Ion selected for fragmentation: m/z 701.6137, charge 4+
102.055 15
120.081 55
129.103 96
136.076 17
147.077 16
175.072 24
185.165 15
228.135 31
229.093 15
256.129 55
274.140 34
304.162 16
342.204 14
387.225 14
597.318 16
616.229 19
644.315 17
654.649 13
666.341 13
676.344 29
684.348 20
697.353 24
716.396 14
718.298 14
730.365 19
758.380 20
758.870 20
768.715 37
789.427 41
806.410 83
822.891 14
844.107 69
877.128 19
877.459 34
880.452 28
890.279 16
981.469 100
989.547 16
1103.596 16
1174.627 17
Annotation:
- 716.40: y6
- 981.47: y16²⁺
- 654.65: y16³⁺
- 697.35: y17³⁺
- 730.37: y18³⁺
- 768.72: y19³⁺
- 806.41: y20³⁺
- 844.11: y21³⁺
- 877.13: y22³⁺
- 175.07: b2
- 274.14: b3
- 387.23: b4
- 256.13: b3-H2O
- 597.32: b6-H2O
- 147.08: a2
- 342.20: internal LLD
- 102.06: imm E
- 877.46: y22³⁺ isotope
Suggested sequence: SSVLLDVKPWDDETDMKKLEEAVR
Confidence: 0.90
Chemical formula: C122H199N31O42S; Precursor error: +5.2 ppm; Backbone bonds with an ion: 8 of 23; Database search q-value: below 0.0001; Order not fixed by the main ion series: P9-K18, L19-R24

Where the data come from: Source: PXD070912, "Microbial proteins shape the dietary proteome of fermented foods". Experimental condition: material: tempeh; extract: SDS lysate, S-Trap tryptic peptides. The protease used was trypsin. These are HCD spectra acquired on Orbitrap Exploris 480.